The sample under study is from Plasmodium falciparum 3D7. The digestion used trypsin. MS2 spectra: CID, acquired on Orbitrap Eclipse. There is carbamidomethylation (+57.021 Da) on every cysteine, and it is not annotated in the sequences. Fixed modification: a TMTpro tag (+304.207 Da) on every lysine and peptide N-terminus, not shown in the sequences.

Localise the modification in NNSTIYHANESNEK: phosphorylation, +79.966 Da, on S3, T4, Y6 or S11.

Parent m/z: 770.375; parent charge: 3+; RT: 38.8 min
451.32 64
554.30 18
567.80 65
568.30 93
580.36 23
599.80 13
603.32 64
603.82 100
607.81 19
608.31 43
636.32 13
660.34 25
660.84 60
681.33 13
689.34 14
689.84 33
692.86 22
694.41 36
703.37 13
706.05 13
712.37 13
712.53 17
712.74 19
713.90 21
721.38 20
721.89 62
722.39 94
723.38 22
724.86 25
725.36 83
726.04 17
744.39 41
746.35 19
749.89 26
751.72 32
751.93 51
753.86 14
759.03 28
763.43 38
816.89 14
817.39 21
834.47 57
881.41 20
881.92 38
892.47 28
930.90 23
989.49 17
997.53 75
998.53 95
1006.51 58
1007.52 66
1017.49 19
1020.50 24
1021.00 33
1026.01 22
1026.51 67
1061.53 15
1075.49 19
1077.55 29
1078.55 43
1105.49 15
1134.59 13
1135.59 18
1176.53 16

b7 2+ at 567.80, b10 2+ at 724.86 and b6 at 997.53: consistent with S11, not with Y6. The fragment evidence, b7 2+ at 567.80, b5 at 834.47 and b6 at 997.53, agrees with S11 but not with T4. ion(s): b7 2+ at 567.80, b8 2+ at 603.32 and b6 at 997.53 | fits: S11 | does not fit: S3. Site = S11; peptide = NNSTIYHANES(+79.97)NEK.

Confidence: very high
Fragment annotation: 451.32: y1, 580.36: y2, 694.41: y3, 721.38: b4, 834.47: b5, 997.53: b6, 1134.59: b7, 567.80: b7 2+, 603.32: b8 2+, 660.34: b9 2+, 724.86: b10 2+, 763.43: y4-H3PO4, 892.47: y5-H3PO4, 1006.51: y6-H3PO4, 1077.55: y7-H3PO4, 607.81: y8-H3PO4 2+, 689.34: y9-H3PO4 2+, 703.37: b4-H2O, 1007.52: y6-H3PO4 M+1, 1135.59: b7 M+1